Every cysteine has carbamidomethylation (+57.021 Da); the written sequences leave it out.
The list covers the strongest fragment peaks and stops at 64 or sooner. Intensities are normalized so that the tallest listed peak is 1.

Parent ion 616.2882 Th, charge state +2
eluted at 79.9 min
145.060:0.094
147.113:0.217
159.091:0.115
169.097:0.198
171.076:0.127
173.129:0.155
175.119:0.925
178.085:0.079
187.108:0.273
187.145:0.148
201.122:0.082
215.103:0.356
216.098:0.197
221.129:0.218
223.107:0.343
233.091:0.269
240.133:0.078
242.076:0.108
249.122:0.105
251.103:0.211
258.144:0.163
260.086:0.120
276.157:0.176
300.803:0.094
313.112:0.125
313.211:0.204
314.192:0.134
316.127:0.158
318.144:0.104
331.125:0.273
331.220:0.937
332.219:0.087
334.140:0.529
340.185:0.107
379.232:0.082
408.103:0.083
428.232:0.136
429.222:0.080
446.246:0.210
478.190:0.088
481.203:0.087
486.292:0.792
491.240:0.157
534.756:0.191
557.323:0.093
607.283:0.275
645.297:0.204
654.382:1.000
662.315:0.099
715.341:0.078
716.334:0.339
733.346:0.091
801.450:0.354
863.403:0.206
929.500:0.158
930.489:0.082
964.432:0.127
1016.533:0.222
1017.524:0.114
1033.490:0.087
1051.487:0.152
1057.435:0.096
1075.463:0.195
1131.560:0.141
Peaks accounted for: 175.119 [y1 +R] | 331.220 [y2 +R] | 446.246 [y3 +D] | 662.315 [y5 +TD] | 491.240 [y8 2+ +TFA] | 534.756 [y9 2+ +S] | 251.103 [b2 +YS] | 313.211 [y2-H2O] | 314.192 [y2-NH3] | 428.232 [y3-H2O] | 429.222 [y3-NH3] | 645.297 [y5-NH3] | 715.341 [y6-H2O] | 716.334 [y6-NH3] | 863.403 [y7-NH3] | 1051.487 [y9-NH3] | 233.091 [b2-H2O] | 334.140 [b3-H2O] | 481.203 [b4-H2O] | 223.107 [a2] | 607.283 [p-H2O 2+] | 221.129 [TF-CO internal] | 249.122 [TF internal]
Rank 1: YSTFATDDRR
Est. probability: 0.99
PTMs: none
Theoretical neutral mass: 1230.5629 Da
Matched intensity: 45%
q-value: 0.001
Protein match: Enoyl-CoA hydratase, mitochondrial (Echs1, P14604)
Peptide ends: one end was not made by the enzyme
Stretches of unproven order: T3-A5, T6-D7

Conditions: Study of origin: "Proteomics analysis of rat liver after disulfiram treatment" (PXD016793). Sampled organism(s): Rattus norvegicus. The sample: strain: Sprague-Dawley; material: liver; treatment: disulfiram; dose: 100 mg/kg body weight; medium: standard diet; time: 12 weeks. Proteolytic enzyme: trypsin. Instrument: Q Exactive, HCD.